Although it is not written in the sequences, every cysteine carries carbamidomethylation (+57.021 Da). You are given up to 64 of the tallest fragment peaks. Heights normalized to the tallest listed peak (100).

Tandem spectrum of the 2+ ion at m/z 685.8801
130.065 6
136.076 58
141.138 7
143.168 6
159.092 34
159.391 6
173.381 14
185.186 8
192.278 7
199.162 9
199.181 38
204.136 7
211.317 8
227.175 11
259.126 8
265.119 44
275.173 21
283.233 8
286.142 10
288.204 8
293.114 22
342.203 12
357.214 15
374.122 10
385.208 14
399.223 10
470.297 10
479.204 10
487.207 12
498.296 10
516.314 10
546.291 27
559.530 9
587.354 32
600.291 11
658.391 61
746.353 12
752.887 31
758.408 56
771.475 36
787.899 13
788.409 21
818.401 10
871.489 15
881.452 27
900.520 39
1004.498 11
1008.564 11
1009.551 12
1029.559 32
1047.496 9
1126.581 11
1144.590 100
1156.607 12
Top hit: LLDEELAAVELR
P(correct): 0.99
Alternative assignments: none
Modifications: none | Formula: C60H103N15O21 | Calculated monoisotopic mass: 1369.7453 Da | Share of listed intensity explained: 42% | Backbone bonds with an ion: 8 of 11 | Protein: Gamma-glutamyl phosphate reductase (proA, A0A0D8FY30) | Residues: 305-316 | Residues whose order the peaks leave open: V9-E10, L11-R12
Fragment annotation: 199.181 is a2; 227.175 is b2; 288.204 is y2; 342.203 is b3; 374.122 is internal DEE; 385.208 is internal ELAA; 487.207 is internal LDEE; 516.314 is y4; 587.354 is y5; 600.291 is b5; 658.391 is y6; 771.475 is y7; 900.520 is y8; 1029.559 is y9; 1126.581 is y10-H2O; 1144.590 is y10

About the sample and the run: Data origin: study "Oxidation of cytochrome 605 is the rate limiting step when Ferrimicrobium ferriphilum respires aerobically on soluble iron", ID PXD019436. Sample source (organism): Ferrimicrobium acidiphilum DSM 19497. Proteolysis: trypsin. The instrument in this experiment was Orbitrap Fusion; ions were fragmented by HCD.